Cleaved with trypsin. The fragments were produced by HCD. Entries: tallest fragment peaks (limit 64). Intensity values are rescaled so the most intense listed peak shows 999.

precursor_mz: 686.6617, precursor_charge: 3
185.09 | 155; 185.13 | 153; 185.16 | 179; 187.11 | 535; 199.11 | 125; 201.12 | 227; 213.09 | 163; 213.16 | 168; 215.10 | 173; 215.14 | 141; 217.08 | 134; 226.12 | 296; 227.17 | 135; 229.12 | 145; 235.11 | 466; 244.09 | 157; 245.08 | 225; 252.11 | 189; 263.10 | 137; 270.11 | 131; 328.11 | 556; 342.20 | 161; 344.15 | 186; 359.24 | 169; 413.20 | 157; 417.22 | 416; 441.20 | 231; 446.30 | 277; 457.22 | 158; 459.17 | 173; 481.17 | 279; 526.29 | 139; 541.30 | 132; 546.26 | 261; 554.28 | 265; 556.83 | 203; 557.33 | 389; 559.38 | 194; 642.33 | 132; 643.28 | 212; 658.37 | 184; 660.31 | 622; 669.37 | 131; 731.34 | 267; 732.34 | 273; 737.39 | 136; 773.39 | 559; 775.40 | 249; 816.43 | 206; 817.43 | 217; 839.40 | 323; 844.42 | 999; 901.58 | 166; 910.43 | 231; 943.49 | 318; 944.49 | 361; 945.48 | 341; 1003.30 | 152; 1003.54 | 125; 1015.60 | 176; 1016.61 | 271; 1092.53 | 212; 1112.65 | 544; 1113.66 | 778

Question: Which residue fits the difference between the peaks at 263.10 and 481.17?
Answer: The match is tryptophan (W) with dioxidation: gap 218.07, residue mass 218.07.

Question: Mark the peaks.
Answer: {"y8": 844.42, "y6": 660.31, "y7": 773.39, "a2": 235.11, "y4": 417.22, "y9": 945.48, "internal GPA": 226.12, "b3": 481.17, "y5": 546.26, "y6-NH3": 643.28, "y10": 1092.53, "internal EGG": 244.09, "b2": 263.10}

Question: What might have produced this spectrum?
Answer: DFW(+31.99)FIGPAFTALNEGGQR 0.90

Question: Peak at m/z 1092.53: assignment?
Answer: For m/z 1092.53, the assignment is y10: the last 10 residues (FTALNEGGQR), charge 1+.

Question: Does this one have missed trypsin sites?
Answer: Zero missed sites.

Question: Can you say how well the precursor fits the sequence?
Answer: With a calculated m/z of 686.6620, the error comes to -0.5 ppm.